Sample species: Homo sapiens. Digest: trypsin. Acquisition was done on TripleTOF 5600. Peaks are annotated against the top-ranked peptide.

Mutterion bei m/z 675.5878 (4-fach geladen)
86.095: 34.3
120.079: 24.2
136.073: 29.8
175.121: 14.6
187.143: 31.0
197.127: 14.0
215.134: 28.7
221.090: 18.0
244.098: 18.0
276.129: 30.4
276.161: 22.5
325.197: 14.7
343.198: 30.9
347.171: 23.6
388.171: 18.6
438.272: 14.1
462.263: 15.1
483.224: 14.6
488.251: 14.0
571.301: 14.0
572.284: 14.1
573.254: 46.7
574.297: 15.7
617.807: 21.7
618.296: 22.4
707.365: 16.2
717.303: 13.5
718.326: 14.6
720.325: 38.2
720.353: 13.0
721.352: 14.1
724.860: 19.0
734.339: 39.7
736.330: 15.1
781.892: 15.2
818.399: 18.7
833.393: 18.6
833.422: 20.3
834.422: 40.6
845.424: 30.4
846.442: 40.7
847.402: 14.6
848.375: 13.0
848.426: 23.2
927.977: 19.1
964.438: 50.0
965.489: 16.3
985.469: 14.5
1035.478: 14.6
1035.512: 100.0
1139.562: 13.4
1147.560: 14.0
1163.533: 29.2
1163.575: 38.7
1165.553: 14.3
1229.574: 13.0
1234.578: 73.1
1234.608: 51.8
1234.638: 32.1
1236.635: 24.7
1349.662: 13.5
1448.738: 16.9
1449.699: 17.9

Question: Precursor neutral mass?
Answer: Mass (neutral) 2698.322 Da, computed as (m/z − 1.00728) × 4.

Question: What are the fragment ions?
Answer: 175.121 [y1 +R]; 276.161 [y2 +T]; 573.254 [y4 +C(cam)H]; 720.325 [y5 +F]; 833.422 [y6 +I]; 964.438 [y7 +M]; 1035.478 [y8 +A]; 1163.533 [y9 +Q]; 1234.578 [y10 +A]; 1448.738 [y12 +TI]; 724.860 [y12++]; 845.424 [y15++ +GAI]; 276.129 [b2 +FQ]; 347.171 [b3 +A]; 734.339 [b6 +LC(cam)N]; 847.402 [b7 +L]; 717.303 [b6-NH3]; 343.198 [int. GAIT]; 86.095 [imm L/I]; 120.079 [imm F]; 136.073 [imm Y]

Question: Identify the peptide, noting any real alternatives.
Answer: FQALC(cam)NLYGAITIAQAMIFC(cam)HTR
Conf.: 99%

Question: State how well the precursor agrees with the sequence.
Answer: The m/z should be 675.5868 in theory, so the error is +1.4 ppm.

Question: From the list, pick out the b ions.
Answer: b2, b3, b6 and b7.

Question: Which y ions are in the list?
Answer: y1, y2, y4, y5, y6, y7, y8, y9, y10, y12 and y15.